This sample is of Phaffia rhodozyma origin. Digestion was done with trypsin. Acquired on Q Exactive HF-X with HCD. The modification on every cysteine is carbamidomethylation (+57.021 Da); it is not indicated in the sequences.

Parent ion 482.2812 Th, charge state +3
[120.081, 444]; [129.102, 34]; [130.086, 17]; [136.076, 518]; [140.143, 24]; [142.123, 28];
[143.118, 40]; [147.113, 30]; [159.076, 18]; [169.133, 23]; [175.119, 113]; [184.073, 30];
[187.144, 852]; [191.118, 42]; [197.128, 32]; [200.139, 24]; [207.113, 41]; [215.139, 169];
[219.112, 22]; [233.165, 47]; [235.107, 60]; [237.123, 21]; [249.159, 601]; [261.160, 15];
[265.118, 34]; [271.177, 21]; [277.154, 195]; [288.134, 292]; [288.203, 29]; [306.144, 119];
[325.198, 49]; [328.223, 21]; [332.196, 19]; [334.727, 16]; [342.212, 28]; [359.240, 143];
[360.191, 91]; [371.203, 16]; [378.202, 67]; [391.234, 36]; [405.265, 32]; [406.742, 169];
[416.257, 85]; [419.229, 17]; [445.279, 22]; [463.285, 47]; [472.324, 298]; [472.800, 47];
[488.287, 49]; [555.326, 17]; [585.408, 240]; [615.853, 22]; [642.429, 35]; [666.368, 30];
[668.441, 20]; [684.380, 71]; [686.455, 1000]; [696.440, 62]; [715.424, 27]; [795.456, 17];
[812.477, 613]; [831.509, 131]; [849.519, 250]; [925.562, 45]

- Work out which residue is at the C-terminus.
  The residue is lysine (K).

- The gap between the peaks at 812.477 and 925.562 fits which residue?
  The peaks are 113.085 apart, matching leucine or isoleucine (L/I) with residue mass 113.084.

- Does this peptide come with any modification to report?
  No modification to report.

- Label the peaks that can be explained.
  147.113 → y1
391.234 → y3
488.287 → y4
715.424 → y6
812.477 → y7
406.742 → y7 2+
925.562 → y8
463.285 → y8 2+
615.853 → y11 2+
215.139 → b2
129.102 → y1-H2O
130.086 → y1-NH3
277.154 → y2-NH3
795.456 → y7-NH3
197.128 → b2-H2O
187.144 → a2
288.134 → internal ASF-H2O
306.144 → internal ASF
325.198 → internal PAR
419.229 → internal IASF
666.368 → internal PARPPF
120.081 → Imm-F

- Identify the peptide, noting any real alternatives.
  TIASFLPARPPFK
Est. probability: 0.99
Other contenders: none
Looks chimeric with: IYTLIALR/2 at m/z 481.81, with y1 175.119, y2 288.203, y3 359.240, b3 378.202, y4 472.324, y5 585.408, y6 686.455, y7 849.519